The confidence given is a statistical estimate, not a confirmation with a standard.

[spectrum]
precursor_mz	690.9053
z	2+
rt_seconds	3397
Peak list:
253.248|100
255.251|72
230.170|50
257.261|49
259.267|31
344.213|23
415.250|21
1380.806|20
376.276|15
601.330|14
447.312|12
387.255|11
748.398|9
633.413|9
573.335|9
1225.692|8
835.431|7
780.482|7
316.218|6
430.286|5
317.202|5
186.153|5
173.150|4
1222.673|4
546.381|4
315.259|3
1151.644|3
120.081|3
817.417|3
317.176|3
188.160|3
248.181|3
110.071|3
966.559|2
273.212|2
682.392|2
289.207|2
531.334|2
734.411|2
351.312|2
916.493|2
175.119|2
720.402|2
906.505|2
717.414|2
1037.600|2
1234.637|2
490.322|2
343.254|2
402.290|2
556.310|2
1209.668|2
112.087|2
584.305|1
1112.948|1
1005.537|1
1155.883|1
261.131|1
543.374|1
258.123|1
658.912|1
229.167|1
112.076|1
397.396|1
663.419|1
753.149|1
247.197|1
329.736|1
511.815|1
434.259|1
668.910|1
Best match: (+229.16)-NAWFSVAK(+229.16)
Chance of being right: 99%
Alternatives: none
Modifications: a TMT 6/10/11-plex tag on the N-terminus and a TMT 6/10/11-plex tag on K8; Monoisotopic mass: 1379.7967 Da; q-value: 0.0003; Protein match: Protein disulfide-isomerase 5-2 (KIW84_065079, A0A9D4WEF3); Location: 179-186; Species: Pisum sativum; Neutral mass: 1379.796 Da; Order not shown by the fragments: none
Interpreted peaks: 120.081 immonium F, 230.170 cleaved tag, 316.218 a1, 344.213 b1, 376.276 y1, 387.255 a2, 415.250 b2, 430.286 y2-NH3, 447.312 y2, 546.381 y3, 573.335 a3, 584.305 b3-NH3, 601.330 b3, 633.413 y4, 682.392 p-NH3^2+, 720.402 a4, 748.398 b4, 780.482 y5, 817.417 b5-H2O, 835.431 b5, 916.493 b6-H2O, 966.559 y6, 1005.537 b7, 1037.600 y7, 1380.806 p

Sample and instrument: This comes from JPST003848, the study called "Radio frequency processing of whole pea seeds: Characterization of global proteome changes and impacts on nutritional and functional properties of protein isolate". The biological material was derived from Lathyrus oleraceus subsp. oleraceus. Conditions of this sample: material: seed protein isolate. For digestion, trypsin was used. Analysis was carried out on Q Exactive.